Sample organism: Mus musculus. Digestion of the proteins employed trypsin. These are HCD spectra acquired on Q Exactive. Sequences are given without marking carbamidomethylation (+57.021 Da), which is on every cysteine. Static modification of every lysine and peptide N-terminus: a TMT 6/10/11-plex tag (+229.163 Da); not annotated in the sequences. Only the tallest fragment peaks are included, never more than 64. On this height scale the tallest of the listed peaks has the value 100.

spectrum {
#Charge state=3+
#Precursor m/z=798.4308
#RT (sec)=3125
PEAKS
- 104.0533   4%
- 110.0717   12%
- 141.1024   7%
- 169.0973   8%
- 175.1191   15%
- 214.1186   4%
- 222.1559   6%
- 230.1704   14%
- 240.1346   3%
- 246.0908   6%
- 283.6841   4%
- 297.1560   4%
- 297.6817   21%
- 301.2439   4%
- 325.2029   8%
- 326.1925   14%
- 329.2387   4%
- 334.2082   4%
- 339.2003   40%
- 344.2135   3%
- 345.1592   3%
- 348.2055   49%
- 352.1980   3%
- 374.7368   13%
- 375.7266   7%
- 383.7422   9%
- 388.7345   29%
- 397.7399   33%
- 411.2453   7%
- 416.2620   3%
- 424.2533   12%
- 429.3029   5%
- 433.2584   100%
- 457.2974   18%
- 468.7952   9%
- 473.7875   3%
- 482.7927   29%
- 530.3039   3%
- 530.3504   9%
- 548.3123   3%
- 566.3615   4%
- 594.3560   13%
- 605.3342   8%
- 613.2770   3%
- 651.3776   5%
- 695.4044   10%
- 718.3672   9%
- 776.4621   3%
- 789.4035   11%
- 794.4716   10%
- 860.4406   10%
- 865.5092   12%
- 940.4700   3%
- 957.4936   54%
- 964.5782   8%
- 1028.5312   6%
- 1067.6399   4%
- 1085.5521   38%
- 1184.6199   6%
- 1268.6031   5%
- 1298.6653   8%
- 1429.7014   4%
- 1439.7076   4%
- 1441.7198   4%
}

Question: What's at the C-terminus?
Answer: Arginine, i.e. R.

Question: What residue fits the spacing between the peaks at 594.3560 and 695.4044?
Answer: The observed gap, 101.0484, agrees with the residue mass of threonine (T), 101.0477.

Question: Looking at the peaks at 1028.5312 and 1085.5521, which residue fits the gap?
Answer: Gap 57.0209: glycine (G), residue mass 57.0215.

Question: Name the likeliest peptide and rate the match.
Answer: GGLHTVAVMNVGAPAAGMNAAVR (99%)

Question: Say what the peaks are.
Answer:
104.0533  imm(M)
110.0717  imm(H)
141.1024  internal AP-CO
169.0973  internal AP
175.1191  y1
214.1186  internal NV
230.1704  tag ion
240.1346  internal APA
246.0908  internal MN
297.1560  internal GAPA
297.6817  b4^2
339.2003  b5-H2O^2
344.2135  b2
345.1592  internal VMN
348.2055  b5^2
352.1980  internal LHT
388.7345  b6-H2O^2
397.7399  b6^2
416.2620  y4
424.2533  b7-H2O^2
429.3029  a3
433.2584  b7^2
457.2974  b3
473.7875  b8-H2O^2
482.7927  b8^2
530.3039  y5
548.3123  b9^2
566.3615  a4
594.3560  b4
605.3342  b10^2
695.4044  b5
718.3672  y7
776.4621  b6-H2O
789.4035  y8
794.4716  b6
860.4406  y9
865.5092  b7
940.4700  y10-NH3
957.4936  y10
964.5782  b8
1028.5312  y11
1085.5521  y12
1184.6199  y13
1298.6653  y14
1429.7014  y15

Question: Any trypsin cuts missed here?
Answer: Missed cleavages: none.

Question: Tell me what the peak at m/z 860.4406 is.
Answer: m/z 860.4406 is assigned as y9, that is, the last 9 residues (AAGMNAAVR), charge 1+.